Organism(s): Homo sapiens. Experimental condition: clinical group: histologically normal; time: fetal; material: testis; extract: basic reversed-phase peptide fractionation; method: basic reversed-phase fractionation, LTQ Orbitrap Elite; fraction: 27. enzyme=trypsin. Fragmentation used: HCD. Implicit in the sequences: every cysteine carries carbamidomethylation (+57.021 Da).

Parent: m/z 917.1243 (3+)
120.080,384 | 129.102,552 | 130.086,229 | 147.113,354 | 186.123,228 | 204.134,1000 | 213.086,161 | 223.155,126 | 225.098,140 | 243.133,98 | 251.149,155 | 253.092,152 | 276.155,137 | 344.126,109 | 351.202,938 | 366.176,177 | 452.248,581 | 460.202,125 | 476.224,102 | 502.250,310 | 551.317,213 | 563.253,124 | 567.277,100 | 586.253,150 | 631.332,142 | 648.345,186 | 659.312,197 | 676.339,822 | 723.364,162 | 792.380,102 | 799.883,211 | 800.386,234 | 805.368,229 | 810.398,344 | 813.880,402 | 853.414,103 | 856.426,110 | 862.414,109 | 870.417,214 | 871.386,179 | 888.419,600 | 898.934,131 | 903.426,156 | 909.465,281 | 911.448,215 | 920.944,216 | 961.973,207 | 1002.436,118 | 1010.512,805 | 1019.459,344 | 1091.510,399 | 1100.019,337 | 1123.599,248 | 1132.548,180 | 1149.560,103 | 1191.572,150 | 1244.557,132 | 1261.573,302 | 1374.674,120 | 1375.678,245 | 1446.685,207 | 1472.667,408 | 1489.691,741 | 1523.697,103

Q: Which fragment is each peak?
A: [(120.080, "F immonium"), (129.102, "y1-H2O"), (130.086, "y1-NH3"), (147.113, "y1"), (186.123, "y2-H2O"), (204.134, "y2"), (213.086, "int(PD)"), (223.155, "int(HL-CO)"), (225.098, "int(DH-CO)"), (243.133, "int(LE)"), (251.149, "int(HL)"), (253.092, "int(DH)"), (344.126, "int(PDM)"), (351.202, "y3"), (366.176, "int(LDH)"), (452.248, "y4"), (476.224, "b3"), (551.317, "y5"), (563.253, "b4"), (586.253, "int(PDMLE)"), (648.345, "a5"), (659.312, "b5-NH3"), (676.339, "b5"), (723.364, "y7"), (792.380, "y8-H2O"), (805.368, "b13-NH3 2+"), (810.398, "y8"), (813.880, "b13 2+"), (870.417, "b14 2+"), (871.386, "b7-NH3"), (888.419, "b7"), (909.465, "y9"), (911.448, "precursor-NH3 3+"), (920.944, "b15 2+"), (961.973, "b16-NH3 2+"), (1002.436, "b8-NH3"), (1010.512, "y10"), (1019.459, "b8"), (1091.510, "b19-NH3 2+"), (1100.019, "b19 2+"), (1123.599, "y11"), (1132.548, "b9"), (1149.560, "b20 2+"), (1191.572, "b21-NH3 2+"), (1244.557, "b10-NH3"), (1261.573, "b10"), (1374.674, "b11"), (1375.678, "y13"), (1472.667, "b12-NH3"), (1489.691, "b12")]

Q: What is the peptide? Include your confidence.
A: (carb)-RFESIPDMLELDHLTVSGDVTFGK (almost certain)